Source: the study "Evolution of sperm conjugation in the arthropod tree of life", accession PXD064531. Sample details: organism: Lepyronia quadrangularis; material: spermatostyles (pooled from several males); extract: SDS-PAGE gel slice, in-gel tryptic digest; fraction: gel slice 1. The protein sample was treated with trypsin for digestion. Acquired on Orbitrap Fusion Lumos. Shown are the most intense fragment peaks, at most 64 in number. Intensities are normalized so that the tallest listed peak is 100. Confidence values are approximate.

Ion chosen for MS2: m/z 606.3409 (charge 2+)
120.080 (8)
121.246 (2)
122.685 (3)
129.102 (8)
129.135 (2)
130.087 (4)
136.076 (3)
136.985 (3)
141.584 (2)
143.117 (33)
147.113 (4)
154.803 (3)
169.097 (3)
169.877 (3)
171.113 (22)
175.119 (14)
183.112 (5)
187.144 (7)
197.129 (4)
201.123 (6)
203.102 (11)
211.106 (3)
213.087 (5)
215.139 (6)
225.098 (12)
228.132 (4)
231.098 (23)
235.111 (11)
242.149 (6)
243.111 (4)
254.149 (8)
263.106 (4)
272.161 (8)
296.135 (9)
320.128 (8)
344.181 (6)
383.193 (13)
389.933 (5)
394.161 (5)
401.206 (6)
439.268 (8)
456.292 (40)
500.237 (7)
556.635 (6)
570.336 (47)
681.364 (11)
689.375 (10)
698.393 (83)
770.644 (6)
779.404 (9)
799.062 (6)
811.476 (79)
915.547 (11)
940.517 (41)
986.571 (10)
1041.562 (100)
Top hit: AVTELQNPALR (99%)
Mods: none | Precursor mass error: +0.2 ppm | Explained intensity: 76% | Bond coverage: 7 of 10 | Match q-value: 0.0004
Assigned peaks: 1041.562 is y(9) | 698.393 is y(6) | 811.476 is y(7) | 570.336 is y(5) | 940.517 is y(8) | 456.292 is y(4) | 143.117 is a(2) | 231.098 is internal TE | 171.113 is b(2) | 175.119 is y(1) | 383.193 is b(4)-H2O | 681.364 is y(6)-NH3 | 203.102 is internal TE-CO | 439.268 is y(4)-NH3 | 272.161 is b(3) | 254.149 is b(3)-H2O | 201.123 is internal VT | 242.149 is internal LQ | 401.206 is b(4) | 344.181 is internal TEL | 183.112 is internal VT-H2O | 213.087 is internal TE-H2O | 243.111 is internal QN | 169.097 is internal PA